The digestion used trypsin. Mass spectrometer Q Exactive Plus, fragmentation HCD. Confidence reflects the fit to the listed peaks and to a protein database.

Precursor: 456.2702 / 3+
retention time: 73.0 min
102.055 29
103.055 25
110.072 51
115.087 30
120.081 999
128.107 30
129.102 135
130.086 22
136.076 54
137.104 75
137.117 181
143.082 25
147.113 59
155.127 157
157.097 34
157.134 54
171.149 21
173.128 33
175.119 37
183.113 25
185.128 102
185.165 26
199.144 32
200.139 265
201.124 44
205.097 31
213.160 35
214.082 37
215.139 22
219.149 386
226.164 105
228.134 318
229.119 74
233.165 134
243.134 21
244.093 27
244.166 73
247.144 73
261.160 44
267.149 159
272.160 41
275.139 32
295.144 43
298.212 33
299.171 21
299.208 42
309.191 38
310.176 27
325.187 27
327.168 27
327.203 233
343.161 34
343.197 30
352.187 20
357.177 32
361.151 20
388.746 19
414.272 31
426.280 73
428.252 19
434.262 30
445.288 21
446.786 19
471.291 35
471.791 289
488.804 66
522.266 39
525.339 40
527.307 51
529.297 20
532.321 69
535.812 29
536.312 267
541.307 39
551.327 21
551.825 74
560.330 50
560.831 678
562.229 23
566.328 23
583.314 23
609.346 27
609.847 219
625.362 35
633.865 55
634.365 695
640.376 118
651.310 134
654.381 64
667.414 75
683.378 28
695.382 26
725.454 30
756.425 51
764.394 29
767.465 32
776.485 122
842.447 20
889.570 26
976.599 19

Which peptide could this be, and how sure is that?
{"VFGSSIK(+8.01)VDSLAK(+8.01)": "very strong"}

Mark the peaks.
120.081,imm. F
634.365,y12(2+)
560.831,y11(2+)
219.149,a2
137.117,y1-H2O
155.127,y1
776.485,y7
640.376,y6
226.164,y2
185.128,internal LA
551.825,y11-H2O(2+)
247.144,b2
426.280,y4
532.321,y10(2+)
488.804,y9(2+)
157.134,internal LA-CO
201.124,internal SI
272.160,internal SLA
541.307,y5
625.362,y12-H2O(2+)
173.128,internal SI-CO
205.097,internal FG
889.570,y8
183.113,internal SI-H2O
445.288,y8(2+)
976.599,y9
388.746,y7(2+)

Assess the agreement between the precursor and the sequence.
The theoretical m/z is 456.2686, which gives an error of +3.6 ppm.

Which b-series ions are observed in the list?
b2.

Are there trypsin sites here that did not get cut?
None were missed.